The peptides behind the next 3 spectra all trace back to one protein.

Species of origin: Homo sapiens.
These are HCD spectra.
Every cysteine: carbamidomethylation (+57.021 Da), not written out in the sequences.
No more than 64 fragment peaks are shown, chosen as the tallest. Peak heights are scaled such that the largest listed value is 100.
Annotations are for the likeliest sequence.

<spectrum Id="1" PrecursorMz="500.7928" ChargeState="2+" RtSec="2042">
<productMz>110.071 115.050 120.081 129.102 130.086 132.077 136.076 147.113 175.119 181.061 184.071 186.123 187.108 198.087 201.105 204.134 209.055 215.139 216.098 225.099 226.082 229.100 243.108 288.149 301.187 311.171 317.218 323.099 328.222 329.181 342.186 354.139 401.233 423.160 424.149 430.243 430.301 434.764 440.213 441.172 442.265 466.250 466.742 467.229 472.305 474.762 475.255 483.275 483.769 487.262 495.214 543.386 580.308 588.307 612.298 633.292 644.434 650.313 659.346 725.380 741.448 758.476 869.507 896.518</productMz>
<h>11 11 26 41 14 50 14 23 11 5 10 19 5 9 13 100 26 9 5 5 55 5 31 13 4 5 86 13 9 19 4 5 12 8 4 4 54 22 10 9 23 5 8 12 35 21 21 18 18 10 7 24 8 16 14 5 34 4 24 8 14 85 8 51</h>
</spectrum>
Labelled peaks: 147.11 y1+ +K; 204.13 y2+ +G; 317.22 y3+ +L; 430.30 y4+ +L; 543.39 y5+ +L; 644.43 y6+ +T; 758.48 y7+ +N; 243.11 b2+ +NQ; 129.10 y1-H2O+; 130.09 y1-NH3+; 186.12 y2-H2O+; 187.11 y2-NH3+; 741.45 y7-NH3+; 869.51 y8-NH3+; 434.76 y8-H2O++; 225.10 b2-H2O+; 226.08 b2-NH3+; 441.17 b4-NH3+; 198.09 internal-NT-H2O; 215.14 internal-TL; 216.10 internal-NT; 311.17 internal-NTL-H2O; 328.22 internal-TLL; 329.18 internal-NTL; 442.27 internal-NTLL
Candidate peptides:
- NQNTLLLGK - 99%

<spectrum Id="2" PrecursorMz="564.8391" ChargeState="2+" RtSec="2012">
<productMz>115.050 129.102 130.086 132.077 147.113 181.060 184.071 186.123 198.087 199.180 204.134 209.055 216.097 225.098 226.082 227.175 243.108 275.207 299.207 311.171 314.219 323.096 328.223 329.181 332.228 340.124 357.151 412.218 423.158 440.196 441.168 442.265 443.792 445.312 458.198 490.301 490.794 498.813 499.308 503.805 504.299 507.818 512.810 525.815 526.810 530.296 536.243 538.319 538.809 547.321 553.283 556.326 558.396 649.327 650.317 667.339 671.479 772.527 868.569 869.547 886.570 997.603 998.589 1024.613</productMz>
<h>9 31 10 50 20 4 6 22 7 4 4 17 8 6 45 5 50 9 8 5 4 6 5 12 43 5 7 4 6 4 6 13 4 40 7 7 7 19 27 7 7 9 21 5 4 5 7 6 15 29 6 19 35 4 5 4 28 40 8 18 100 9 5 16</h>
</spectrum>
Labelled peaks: 147.11 y1+ +K; 275.21 y2+ +K; 332.23 y3+ +G; 445.31 y4+ +L; 558.40 y5+ +L; 671.48 y6+ +L; 772.53 y7+ +T; 886.57 y8+ +N; 443.79 y8++; 507.82 y9++ +Q; 243.11 b2+ +NQ; 357.15 b3+ +N; 458.20 b4+ +T; 129.10 y1-H2O+; 130.09 y1-NH3+; 314.22 y3-H2O+; 869.55 y8-NH3+; 997.60 y9-NH3+; 498.81 y9-H2O++; 499.31 y9-NH3++; 225.10 b2-H2O+; 226.08 b2-NH3+; 340.12 b3-NH3+; 441.17 b4-NH3+; 667.34 b6-NH3+; 556.33 precursor-NH3++; 186.12 internal-GK; 198.09 internal-NT-H2O; 199.18 internal-LL-CO; 216.10 internal-NT; 227.18 internal-LL; 299.21 internal-LGK; 311.17 internal-NTL-H2O; 328.22 internal-TLL; 329.18 internal-NTL; 442.27 internal-NTLL
Candidate peptides:
- NQNTLLLGKK - 99%

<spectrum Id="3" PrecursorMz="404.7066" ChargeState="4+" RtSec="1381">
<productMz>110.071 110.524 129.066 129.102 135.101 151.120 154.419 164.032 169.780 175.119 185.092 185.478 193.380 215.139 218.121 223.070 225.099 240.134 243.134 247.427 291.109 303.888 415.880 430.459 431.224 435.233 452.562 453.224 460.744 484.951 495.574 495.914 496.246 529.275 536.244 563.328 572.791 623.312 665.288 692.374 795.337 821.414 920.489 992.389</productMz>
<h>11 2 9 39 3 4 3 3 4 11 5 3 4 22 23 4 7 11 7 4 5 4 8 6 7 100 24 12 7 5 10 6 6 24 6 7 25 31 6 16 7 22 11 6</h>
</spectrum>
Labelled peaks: 175.12 y1+ +R; 435.23 y3+ +PY; 218.12 y3++; 563.33 y4+ +K; 692.37 y5+ +E; 821.41 y6+ +E; 920.49 y7+ +V; 460.74 y7++; 529.28 y8++ +H; 572.79 y9++ +S; 623.31 y10++ +T; 415.88 y10+++; 243.13 b2+ +LE; 215.14 a2+; 225.10 internal-SH; 110.07 imm. H
Candidate peptides:
- LEQTSHVEEKPYR - 99%

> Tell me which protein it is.
Alpha/beta-tubulin-N-acetyltransferase 9 (NAT9, Q9BTE0).

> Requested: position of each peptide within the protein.
NQNTLLLGK (4-12), NQNTLLLGKK (4-13), LEQTSHVEEKPYR (188-200).

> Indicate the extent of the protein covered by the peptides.
Of the 207 residues in the protein, the peptides cover 23, or 11%.